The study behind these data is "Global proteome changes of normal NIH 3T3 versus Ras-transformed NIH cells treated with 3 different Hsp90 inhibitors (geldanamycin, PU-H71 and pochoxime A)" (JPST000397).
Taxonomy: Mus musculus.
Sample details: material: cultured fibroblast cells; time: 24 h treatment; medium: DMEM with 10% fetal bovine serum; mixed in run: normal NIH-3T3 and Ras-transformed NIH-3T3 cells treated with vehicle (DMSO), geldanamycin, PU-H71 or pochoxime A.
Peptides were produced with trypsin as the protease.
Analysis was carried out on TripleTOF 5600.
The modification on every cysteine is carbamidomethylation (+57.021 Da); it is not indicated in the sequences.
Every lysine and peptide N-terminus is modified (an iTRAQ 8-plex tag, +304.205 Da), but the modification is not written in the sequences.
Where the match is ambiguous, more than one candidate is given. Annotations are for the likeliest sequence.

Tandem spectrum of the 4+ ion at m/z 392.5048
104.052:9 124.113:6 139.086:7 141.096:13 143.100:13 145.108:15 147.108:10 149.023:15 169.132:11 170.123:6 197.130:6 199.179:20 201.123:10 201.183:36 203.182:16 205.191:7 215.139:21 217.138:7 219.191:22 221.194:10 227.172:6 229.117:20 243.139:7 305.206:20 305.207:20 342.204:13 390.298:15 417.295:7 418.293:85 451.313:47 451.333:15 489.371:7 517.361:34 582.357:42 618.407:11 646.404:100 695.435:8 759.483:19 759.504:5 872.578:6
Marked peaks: b3 (646.404), b1 (418.293), y1 (451.313), y2 (582.357), b2 (517.361), int. IL-CO (199.179), int. VE (229.117), b4 (759.483), a1 (390.298), a3 (618.407), int. VE-CO (201.123), M immonium (104.052), y3 (695.435), a2 (489.371), b5 (872.578), int. IL (227.172)
Suggested sequence: IVEILLMK [very high]
Modifications: only the fixed ones
Theoretical neutral mass: 1566.0040 Da
Precursor mass error: -8.9 ppm
Explained intensity: 59%
Backbone bonds with an ion: 7 of 7
Stretches of unproven order: none